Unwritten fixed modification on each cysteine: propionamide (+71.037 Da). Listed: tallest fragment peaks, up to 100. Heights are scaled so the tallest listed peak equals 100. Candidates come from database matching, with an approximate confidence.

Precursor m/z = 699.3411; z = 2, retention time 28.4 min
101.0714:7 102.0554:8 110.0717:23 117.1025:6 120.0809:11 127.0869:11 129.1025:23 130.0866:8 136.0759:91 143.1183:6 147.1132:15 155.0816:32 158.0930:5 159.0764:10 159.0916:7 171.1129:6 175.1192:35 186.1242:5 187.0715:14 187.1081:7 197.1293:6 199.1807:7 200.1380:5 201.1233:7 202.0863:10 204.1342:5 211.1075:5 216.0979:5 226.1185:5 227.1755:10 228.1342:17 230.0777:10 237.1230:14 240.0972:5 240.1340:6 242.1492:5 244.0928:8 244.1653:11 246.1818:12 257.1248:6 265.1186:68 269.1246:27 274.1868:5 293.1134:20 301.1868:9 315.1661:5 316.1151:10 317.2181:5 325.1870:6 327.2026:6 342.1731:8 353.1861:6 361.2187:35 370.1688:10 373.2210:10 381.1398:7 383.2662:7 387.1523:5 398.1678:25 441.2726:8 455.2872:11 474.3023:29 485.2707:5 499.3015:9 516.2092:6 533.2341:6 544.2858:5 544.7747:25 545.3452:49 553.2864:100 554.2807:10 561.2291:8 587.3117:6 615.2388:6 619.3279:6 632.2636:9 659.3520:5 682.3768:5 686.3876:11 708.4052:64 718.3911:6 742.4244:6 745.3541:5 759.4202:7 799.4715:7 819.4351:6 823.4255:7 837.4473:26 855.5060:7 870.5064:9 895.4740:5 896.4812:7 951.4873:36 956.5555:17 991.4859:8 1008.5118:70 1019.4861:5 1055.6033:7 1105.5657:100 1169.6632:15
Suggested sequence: YEPGNEYAISVR, high, 99%
PTMs: none; Precursor mass error: +3.8 ppm; Matched intensity: 62%; Cleavages seen: 10 of 11; Observed mass: 1396.668 Da; Stretches of unproven order: Y1-E2
Peak identities:
  1105.5657 y10
  553.2864 y10++
  136.0759 immonium Y
  1008.5118 y9
  265.1186 a2
  708.4052 y6
  545.3452 y5
  951.4873 y8
  175.1192 y1
  361.2187 y3
  155.0816 internal PG
  474.3023 y4
  269.1246 internal PGN
  837.4473 y7
  544.7747 y10-NH3++
  398.1678 internal EPGN
  293.1134 b2
  127.0869 internal PG-CO
  632.2636 internal PGNEYA
  102.0554 immonium E
  244.0928 internal NE
  561.2291 b5
  991.4859 y9-NH3
  201.1233 internal IS
  187.1081 internal SV
  533.2341 a5
  819.4351 y7-H2O
  158.0930 y1-NH3
  544.2858 y10-H2O++
  216.0979 internal NE-CO
  274.1868 y2

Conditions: The peptides result from digestion with trypsin. Mass spectrometer: Q Exactive.